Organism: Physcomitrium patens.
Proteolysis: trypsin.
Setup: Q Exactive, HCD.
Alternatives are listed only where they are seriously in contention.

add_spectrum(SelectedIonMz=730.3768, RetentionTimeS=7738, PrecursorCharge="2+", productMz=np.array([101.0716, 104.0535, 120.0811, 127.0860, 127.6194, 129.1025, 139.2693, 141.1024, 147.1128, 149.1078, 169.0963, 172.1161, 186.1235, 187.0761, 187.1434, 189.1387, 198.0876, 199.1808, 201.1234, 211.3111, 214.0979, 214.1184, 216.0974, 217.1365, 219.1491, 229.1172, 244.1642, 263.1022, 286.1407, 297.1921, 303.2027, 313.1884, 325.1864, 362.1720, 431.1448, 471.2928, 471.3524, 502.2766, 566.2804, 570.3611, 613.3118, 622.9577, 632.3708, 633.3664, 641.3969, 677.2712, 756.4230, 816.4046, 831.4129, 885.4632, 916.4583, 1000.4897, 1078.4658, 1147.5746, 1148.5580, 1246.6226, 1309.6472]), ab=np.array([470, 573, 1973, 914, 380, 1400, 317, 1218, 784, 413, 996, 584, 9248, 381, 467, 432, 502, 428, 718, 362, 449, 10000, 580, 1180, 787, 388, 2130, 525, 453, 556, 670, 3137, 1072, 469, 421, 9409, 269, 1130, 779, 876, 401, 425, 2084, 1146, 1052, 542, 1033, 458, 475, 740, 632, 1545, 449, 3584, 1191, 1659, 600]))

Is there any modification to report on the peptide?
No, there is none to report.

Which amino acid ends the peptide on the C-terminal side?
Residue: lysine (K).

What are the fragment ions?
F immonium 120.0811
y1-H2O 129.1025
int. PA-CO 141.1024
y1 147.1128
int. PA 169.0963
a2 186.1235
b2 214.1184
int. FD 263.1022
int. DAV 286.1407
y3 303.2027
b3 313.1884
int. VPAG 325.1864
int. VFD 362.1720
y5 471.2928
y6 570.3611
y7 641.3969
y8 756.4230
y9 885.4632
y10 1000.4897
y11 1147.5746
y12 1246.6226

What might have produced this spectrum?
- NVVFDEDAVPAGVK	0.99

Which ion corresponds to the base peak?
You are looking at b2 at m/z 214.1184, which corresponds to the first 2 residues (NV), charge 1+.